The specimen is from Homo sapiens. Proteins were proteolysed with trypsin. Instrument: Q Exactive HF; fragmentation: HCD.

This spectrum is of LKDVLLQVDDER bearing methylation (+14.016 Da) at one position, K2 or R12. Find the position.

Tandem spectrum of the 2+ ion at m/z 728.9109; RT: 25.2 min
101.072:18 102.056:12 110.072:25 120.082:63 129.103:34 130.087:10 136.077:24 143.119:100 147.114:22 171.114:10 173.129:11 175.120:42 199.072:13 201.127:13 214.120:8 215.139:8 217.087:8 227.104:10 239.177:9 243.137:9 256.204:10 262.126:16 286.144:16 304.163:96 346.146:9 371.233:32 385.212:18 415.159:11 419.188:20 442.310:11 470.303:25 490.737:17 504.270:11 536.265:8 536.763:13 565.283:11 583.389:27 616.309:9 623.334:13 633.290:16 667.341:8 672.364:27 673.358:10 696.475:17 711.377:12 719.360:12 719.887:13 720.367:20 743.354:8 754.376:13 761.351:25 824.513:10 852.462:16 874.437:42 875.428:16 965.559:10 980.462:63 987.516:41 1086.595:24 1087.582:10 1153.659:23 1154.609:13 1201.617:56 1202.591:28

A modification at K2 accounts for y1 at 175.120, y2 at 304.163 and y10 at 1201.617, whereas one at R12 does not. LK[+14.0157]DVLLQVDDER, with K2 as the site.

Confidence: fairly confident, 90%
Fragment matches:
101.072: imm. Q
102.056: imm. E
175.120: y1
239.177: b2-NH3
256.204: b2
304.163: y2
371.233: b3
419.188: y3
442.310: a4
470.303: b4
583.389: b5
633.290: y5
672.364: y11++
696.475: b6
761.351: y6
874.437: y7
987.516: y8
1086.595: y9
1153.659: b10
1201.617: y10